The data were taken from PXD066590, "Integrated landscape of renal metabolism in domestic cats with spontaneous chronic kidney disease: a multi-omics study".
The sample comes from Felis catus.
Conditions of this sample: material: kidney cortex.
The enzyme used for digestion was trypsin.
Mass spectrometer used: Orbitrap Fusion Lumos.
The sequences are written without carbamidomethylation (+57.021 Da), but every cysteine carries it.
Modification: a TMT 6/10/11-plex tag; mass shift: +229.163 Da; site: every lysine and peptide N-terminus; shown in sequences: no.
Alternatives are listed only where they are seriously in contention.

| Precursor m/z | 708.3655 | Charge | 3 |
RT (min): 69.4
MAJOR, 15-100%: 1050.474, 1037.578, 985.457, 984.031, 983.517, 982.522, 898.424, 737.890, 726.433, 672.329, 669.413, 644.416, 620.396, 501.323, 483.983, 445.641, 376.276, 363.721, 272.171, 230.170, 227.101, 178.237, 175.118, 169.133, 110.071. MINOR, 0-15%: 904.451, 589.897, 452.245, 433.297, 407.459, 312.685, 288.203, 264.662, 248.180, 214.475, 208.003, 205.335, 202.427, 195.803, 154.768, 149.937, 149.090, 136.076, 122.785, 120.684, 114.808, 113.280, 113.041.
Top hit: ASLPAGPVDTSPESPSEPR
Assignment confidence: secure, 99%
Modifications: only the fixed ones; Chemical formula: C88[13C]4H148N23[15N]O33; Calculated mass: 2122.0745 Da; Precursor error: +0.1 ppm; Intensity explained: 39%; Cleavages seen: 9 of 18; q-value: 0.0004; Protein match: Paralemmin 3 (PALM3, A0ABI8ASW0); Species: Felis catus; Neutral mass: 2122.075 Da
Peak labels:
m/z 175.118: y1+
m/z 230.170: whole tag
m/z 272.171: y2+
m/z 501.323: b3+
m/z 669.413: b5+
m/z 672.329: y6+
m/z 726.433: b6+
m/z 898.424: y8+
m/z 985.457: y9+
m/z 1037.578: b9+